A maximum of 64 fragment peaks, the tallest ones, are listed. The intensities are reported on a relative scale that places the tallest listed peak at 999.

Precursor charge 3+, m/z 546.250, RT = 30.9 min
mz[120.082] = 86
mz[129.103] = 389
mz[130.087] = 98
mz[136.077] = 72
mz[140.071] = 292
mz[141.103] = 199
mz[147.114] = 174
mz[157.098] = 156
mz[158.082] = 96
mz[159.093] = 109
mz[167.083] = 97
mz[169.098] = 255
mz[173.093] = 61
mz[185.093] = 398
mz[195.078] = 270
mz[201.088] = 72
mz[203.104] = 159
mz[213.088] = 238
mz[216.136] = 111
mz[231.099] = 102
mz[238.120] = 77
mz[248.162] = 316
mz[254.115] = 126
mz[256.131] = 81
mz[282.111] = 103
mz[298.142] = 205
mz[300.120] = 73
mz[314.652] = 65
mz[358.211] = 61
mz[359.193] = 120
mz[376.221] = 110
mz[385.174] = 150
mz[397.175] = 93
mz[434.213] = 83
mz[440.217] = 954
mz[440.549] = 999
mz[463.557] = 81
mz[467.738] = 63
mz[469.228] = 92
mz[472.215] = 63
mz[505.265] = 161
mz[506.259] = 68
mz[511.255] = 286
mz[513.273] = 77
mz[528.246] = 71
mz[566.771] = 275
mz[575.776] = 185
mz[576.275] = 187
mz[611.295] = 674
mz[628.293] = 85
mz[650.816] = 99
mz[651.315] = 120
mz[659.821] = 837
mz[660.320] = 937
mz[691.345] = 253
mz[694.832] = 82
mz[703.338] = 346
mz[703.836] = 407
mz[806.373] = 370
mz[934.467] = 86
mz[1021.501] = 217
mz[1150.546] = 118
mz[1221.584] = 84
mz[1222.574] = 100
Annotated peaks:
* 147.11 = y(1)
* 248.16 = y(2)
* 376.22 = y(3)
* 505.27 = y(4)
* 691.35 = y(5)
* 806.37 = y(6)
* 934.47 = y(7)
* 467.74 = y(7) 2+
* 1021.50 = y(8)
* 511.26 = y(8) 2+
* 1150.55 = y(9)
* 575.78 = y(9) 2+
* 1221.58 = y(10)
* 611.30 = y(10) 2+
* 659.82 = y(11) 2+
* 440.22 = y(11) 3+
* 703.34 = y(12) 2+
* 469.23 = y(12) 3+
* 231.10 = b(2)
* 129.10 = y(1)-H2O
* 130.09 = y(1)-NH3
* 358.21 = y(3)-H2O
* 359.19 = y(3)-NH3
* 566.77 = y(9)-H2O 2+
* 650.82 = y(11)-H2O 2+
* 213.09 = b(2)-H2O
* 300.12 = b(3)-H2O
* 397.18 = b(4)-H2O
* 203.10 = a(2)
* 141.10 = int. PA-CO
* 157.10 = int. SP-CO
* 167.08 = int. SP-H2O
* 169.10 = int. PA
* 173.09 = int. AE-CO
* 185.09 = int. SP
* 201.09 = int. AE
* 216.14 = int. SK
* 238.12 = int. SPA-H2O
* 256.13 = int. SPA
* 298.14 = int. PAE
* 385.17 = int. SPAE
* 513.27 = int. PAESK
* 628.29 = int. PAESKD
* 159.09 = imm. W
* 440.55 = y(11) 3+ iso1
* 576.28 = y(9) 2+ iso1
* 651.32 = y(11)-H2O 2+ iso1
* 660.32 = y(11) 2+ iso1
* 703.84 = y(12) 2+ iso1
ID: ETSPAESKDWEQTK via the M+1 peak [fairly confident]
Elemental formula: C69H106N18O28
Matched intensity: 88%
Source protein: Calreticulin-3 (CALR3, Q96L12)
Position in protein: 208-221
Taxon: Homo sapiens
Precursor neutral mass: 1635.728 Da (M+1 peak)
Order not fixed by the main ion series: E1-T2

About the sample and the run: Taxon: Homo sapiens. Enzyme: trypsin. Precursor fragmentation: HCD.